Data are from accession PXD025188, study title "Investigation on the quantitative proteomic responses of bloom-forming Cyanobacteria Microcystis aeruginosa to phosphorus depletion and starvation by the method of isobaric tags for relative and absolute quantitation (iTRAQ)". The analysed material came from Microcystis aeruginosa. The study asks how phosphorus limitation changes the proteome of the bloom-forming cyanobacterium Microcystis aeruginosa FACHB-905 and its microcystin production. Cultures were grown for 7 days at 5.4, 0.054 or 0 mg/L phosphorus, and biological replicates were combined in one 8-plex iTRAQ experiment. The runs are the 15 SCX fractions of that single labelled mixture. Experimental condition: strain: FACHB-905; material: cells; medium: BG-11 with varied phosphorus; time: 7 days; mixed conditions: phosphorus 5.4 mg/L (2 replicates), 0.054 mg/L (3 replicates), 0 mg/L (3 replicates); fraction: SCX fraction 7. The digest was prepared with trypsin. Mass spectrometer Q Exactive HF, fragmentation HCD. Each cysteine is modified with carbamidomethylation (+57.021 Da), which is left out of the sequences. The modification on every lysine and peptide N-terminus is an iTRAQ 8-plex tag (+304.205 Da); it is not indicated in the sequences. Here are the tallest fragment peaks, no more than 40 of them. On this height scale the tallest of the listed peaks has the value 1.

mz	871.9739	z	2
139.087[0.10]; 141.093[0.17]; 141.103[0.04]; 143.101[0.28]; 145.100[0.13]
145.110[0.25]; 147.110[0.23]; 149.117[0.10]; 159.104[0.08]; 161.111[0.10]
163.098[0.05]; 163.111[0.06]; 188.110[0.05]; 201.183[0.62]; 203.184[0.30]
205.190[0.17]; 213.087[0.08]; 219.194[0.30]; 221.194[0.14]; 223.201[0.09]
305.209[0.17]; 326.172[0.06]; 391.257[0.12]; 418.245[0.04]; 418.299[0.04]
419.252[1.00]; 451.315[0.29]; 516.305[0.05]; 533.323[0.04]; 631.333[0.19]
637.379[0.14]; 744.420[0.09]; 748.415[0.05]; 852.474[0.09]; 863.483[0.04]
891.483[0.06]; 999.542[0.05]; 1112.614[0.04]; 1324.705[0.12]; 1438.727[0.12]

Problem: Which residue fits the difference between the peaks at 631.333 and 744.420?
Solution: The difference is 113.087, which corresponds to leucine or isoleucine (L/I), residue mass 113.084.

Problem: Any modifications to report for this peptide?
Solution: No, nothing to report.

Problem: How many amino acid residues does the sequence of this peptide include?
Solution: Number of residues: 10.

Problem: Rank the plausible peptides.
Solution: NPDLFSQGEK - 99%

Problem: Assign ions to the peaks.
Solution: cleaved tag 305.209, PDL internal 326.172, a1 391.257, b1 419.252, y1 451.315, b2 516.305, b3 631.333, y3 637.379, b4 744.420, y4-NH3 748.415, y5 852.474, a5 863.483, b5 891.483, y6 999.542, y7 1112.614, y9 1324.705

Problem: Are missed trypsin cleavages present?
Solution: None were missed.